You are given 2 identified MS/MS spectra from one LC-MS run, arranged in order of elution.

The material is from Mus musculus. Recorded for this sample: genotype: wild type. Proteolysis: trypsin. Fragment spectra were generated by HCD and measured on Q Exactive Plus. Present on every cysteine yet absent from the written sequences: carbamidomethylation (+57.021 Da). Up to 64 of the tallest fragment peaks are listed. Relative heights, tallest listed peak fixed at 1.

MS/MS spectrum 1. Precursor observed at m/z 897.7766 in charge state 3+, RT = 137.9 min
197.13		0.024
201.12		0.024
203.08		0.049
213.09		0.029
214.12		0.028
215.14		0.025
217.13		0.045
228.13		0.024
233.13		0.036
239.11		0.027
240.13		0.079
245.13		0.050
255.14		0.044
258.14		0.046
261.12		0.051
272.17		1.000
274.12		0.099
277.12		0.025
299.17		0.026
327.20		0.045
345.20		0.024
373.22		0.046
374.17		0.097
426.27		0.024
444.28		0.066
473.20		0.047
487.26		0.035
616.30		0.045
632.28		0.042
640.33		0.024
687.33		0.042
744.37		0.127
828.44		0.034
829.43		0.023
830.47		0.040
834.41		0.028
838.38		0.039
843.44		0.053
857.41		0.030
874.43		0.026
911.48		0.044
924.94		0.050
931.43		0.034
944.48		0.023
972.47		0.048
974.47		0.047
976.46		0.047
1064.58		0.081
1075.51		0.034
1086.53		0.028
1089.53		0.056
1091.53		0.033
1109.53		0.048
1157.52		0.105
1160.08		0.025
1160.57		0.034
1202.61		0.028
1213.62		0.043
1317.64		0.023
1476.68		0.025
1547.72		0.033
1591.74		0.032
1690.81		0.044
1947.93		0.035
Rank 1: KEPFELEAFYTNLHEVPYPDPR
Assignment confidence: fairly confident
Theoretical neutral mass: 2690.3017 Da | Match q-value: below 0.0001 | Neutral mass: 2690.308 Da
Identified fragments:
- internal VP, 197.13
- internal PD, 213.09
- internal PF-CO, 217.13
- internal NL, 228.13
- internal PY-CO, 233.13
- b2-H2O, 240.13
- internal PF, 245.13
- y2-NH3, 255.14
- b2, 258.14
- internal PY, 261.12
- y2, 272.17
- internal FE, 277.12
- a3, 327.20
- internal EPF, 374.17
- internal PYPD, 473.20
- internal PFEL, 487.26
- internal PFELE, 616.30
- internal PFELEA, 687.33
- y6, 744.37
- y7, 843.44
- y14++, 874.43
- b15++, 924.94
- b8, 944.48
- y8, 972.47
- b16++, 974.47
- y18-H2O++, 1086.53
- b9, 1091.53
- y9, 1109.53
- b16, 1947.93

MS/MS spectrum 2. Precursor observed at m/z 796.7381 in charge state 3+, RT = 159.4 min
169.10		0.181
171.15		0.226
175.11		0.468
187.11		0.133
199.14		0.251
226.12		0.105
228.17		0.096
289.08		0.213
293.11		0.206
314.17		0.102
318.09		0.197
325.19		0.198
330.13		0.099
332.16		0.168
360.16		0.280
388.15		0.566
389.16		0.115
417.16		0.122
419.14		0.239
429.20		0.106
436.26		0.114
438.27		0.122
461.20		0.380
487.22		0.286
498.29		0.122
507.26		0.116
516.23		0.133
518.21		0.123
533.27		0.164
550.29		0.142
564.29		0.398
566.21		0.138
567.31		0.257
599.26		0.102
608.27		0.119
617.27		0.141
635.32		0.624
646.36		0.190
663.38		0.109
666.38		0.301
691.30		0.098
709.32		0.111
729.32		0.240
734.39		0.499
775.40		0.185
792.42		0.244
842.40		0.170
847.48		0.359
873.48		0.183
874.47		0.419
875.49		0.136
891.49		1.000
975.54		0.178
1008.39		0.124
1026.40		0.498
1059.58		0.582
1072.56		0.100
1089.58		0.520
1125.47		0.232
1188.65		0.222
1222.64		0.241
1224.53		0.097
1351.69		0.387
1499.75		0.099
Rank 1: GPAPLNLEVPAYEFTSDDVVVVG
Assignment confidence: fairly confident
Theoretical neutral mass: 2387.1897 Da | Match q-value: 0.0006 | Neutral mass: 2387.192 Da
Identified fragments:
- y2, 175.11
- b3, 226.12
- internal DVV, 314.17
- internal SDD, 318.09
- internal PLN, 325.19
- internal DDV, 330.13
- internal PAY, 332.16
- internal SDDV, 417.16
- internal TSDD, 419.14
- internal DDVV, 429.20
- b5, 436.26
- internal PLNL, 438.27
- internal PAYE, 461.20
- b6-NH3, 533.27
- b6, 550.29
- internal PLNLE, 567.31
- internal PAYEF, 608.27
- b7-NH3, 646.36
- b7, 663.38
- internal PLNLEV, 666.38
- internal PAYEFT, 709.32
- b8-NH3, 775.40
- b8, 792.42
- b9-H2O, 873.48
- b9-NH3, 874.47
- b9, 891.49
- b11, 1059.58
- b12, 1222.64
- b13, 1351.69